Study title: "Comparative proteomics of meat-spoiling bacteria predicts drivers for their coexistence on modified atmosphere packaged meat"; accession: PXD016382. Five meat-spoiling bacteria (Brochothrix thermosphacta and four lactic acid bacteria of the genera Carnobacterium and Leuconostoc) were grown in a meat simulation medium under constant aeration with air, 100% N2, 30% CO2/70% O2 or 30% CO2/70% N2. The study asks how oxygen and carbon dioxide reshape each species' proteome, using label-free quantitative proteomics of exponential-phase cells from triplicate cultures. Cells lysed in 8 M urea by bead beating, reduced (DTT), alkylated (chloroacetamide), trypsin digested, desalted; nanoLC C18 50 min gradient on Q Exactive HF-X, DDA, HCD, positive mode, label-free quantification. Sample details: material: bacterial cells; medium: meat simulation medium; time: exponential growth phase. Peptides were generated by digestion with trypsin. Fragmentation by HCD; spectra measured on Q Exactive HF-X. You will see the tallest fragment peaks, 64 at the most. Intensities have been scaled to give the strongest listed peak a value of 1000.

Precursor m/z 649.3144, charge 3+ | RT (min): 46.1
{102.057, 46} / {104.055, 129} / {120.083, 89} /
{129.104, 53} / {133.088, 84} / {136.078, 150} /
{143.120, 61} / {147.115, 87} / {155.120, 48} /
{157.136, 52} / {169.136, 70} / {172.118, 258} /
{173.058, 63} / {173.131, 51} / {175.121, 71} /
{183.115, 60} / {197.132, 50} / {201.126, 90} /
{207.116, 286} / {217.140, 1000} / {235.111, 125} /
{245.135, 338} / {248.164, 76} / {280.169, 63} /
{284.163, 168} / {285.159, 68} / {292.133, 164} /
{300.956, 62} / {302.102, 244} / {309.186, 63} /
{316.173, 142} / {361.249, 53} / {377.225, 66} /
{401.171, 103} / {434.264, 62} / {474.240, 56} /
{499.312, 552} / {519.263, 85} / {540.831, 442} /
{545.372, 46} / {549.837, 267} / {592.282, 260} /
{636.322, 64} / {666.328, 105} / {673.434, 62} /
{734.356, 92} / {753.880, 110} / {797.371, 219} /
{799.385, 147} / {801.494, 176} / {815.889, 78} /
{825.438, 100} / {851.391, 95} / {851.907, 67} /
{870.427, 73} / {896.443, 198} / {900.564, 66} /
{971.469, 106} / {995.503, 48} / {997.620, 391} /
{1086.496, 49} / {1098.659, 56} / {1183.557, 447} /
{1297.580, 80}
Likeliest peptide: MIAYGLNPDTAYSDMKR
Confidence: high, 90%
Molecular formula: C84H132N22O27S2
Monoisotopic mass: 1944.9074 Da
Matched intensity: 38%
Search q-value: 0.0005
Stretches of unproven order: M1-I2, G5-N7, S13-D14, M15-K16
Fragment ions: M immonium (104.055), Y immonium (136.078), y1 (175.121), a2 (217.140), b2 (245.135), int GLN (285.159), int AYG (292.133), b3 (316.173), y3 (434.264), y10²⁺ (592.282), y5 (636.322), y13²⁺ (734.356), y6 (799.385), y14²⁺ (815.889), y7 (870.427), y8 (971.469), y9 (1086.496), y10 (1183.557)
Looks chimeric with: LSTPVQQALLTK, 2+, precursor 649.90. Ions: y1 (147.115), b2 (201.126), y2 (248.164), y3 (361.249), y5 (545.372), y6 (673.434), y7 (801.494), y8 (900.564), y9 (997.620), y10 (1098.659)